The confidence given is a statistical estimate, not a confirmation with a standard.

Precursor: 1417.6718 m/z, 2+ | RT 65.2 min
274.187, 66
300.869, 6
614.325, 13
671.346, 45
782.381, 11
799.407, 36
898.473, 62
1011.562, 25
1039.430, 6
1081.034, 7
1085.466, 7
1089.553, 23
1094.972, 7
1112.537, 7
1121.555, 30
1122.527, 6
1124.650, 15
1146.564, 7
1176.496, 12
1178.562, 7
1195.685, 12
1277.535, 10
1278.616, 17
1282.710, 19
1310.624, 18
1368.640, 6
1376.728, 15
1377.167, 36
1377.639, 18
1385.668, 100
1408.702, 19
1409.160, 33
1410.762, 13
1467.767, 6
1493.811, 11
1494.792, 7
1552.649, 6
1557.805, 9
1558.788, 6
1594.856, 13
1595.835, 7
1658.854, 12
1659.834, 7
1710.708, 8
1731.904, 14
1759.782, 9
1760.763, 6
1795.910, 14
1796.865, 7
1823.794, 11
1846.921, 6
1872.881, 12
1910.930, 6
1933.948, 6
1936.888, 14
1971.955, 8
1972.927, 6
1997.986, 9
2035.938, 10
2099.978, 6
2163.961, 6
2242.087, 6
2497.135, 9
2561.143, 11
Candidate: VN[+0.9840]YTNPFSN[+0.9840]HTM[+15.9949]QSALIVQGPQDVR
Chance of being right: 98%
Competing matches: none
Chemical formula: C122H188N34O42S; Mass error: -1.8 ppm; Share of listed intensity explained: 77%; Bond coverage: 18 of 24; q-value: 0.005; Protein: Proton-activated chloride channel (Pacc1, A0A9J7G6V9); Species: Cricetulus griseus; Residues whose order the peaks leave open: V1-N2, Y3-T4, P6-F7, P21-D23, V24-R25
Peak labels:
mz,ion
274.19,y2
614.33,y5
671.35,y6
782.38,y7-NH3
799.41,y7
898.47,y8
1011.56,y9
1039.43,b9
1089.55,y20-CH4SO++
1112.54,y20-H2O++
1121.56,y20++
1124.65,y10
1146.56,y21-CH4SO++
1176.50,b10
1178.56,y21++
1195.69,y11
1277.54,b11
1282.71,y12
1310.62,y23++
1385.67,prec-CH4SO++
1409.16,prec-NH3++
1410.76,y13
1493.81,y14-CH4SO
1552.65,b13
1557.81,y14
1594.86,y15-CH4SO
1658.85,y15
1710.71,b15
1731.90,y16-CH4SO
1759.78,b16-CH4SO
1795.91,y16
1823.79,b16
1872.88,b17-CH4SO
1910.93,y17
1936.89,b17
1971.96,b18-CH4SO
1997.99,y18
2035.94,b18
2163.96,b19
2242.09,y20
2561.14,b23

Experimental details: Taxonomy: Cricetulus griseus. The study characterises the cell surface proteome (surfaceome) of Chinese hamster ovary (CHO) production cells by cell surface capture of N-glycoproteins, combined with mRNA expression data, to find growth and survival signaling receptors and ligands. It is a descriptive inventory without experimental groups. Sample conditions: strain: CHO cells; material: cells; extract: cell surface capture N-glycopeptides (biotin hydrazide, streptavidin, PNGaseF release). Cleaved with trypsin. Tandem mass spectra were obtained on Q Exactive HF-X.